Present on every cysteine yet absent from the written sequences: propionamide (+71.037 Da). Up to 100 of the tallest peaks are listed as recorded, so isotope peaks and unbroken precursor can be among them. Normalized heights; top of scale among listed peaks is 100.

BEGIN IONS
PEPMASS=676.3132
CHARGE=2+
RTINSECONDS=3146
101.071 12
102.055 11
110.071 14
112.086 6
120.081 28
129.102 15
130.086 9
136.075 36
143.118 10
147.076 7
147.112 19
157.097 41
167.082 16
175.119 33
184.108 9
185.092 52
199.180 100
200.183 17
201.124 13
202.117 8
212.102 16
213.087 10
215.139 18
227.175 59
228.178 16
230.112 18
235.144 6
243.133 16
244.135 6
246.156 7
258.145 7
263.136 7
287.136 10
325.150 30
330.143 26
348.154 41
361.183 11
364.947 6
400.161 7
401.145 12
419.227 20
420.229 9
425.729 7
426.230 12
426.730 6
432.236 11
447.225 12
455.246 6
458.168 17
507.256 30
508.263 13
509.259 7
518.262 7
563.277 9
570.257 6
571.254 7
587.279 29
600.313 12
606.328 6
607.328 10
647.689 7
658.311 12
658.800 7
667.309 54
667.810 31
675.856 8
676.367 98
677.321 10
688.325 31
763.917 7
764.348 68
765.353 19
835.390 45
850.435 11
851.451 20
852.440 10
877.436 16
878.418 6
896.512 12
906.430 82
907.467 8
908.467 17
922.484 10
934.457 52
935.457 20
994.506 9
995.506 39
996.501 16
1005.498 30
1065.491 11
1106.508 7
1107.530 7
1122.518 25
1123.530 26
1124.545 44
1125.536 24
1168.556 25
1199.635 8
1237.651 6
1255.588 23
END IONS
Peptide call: QTGMGISNMWAR, 99%
Modifications: none; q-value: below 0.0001; Protein: Solute carrier family 22 member 8 (SLC22A8, F1MII8); Protein positions: 444-455; Species: Bos taurus; Measured neutral mass: 1350.612 Da; Order not shown by the fragments: Q1-T2, S7-N8
Peak identities: 101.071: a1, 112.086: immonium R-17, 175.119: y1, 202.117: a2, 212.102: b2-18, 213.087: b2-17, 230.112: b2, 246.156: y2, 258.145: internal-GIS, 287.136: b3, 400.161: b4-18, 401.145: b4-17, 432.236: y3, 458.168: b5-17, 563.277: y4, 571.254: b6-17, 667.309: precursor-18^2+, 667.810: precursor-18^2+ M+1, 764.348: y6, 765.353: y6 M+1, 877.436: y7, 934.457: y8, 935.457: y8 M+1, 1065.491: y9, 1122.518: y10, 1123.530: y10 M+1
Apparently also in the isolation window: ILESGPFVSCVK (2+, m/z 675.36): 147.112: y1, 227.175: b2, 420.229: y3, 507.256: y4, 606.328: y5, 907.467: y8, 994.506: y9

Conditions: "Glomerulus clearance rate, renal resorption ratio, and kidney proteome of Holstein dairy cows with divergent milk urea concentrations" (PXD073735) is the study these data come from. The material is from Bos taurus. The sample: strain: German Holstein; material: kidney cortex and medulla; medium: total mixed ration, 15% crude protein. Proteins were proteolysed with trypsin. What were the spectra measured on? Q Exactive HF.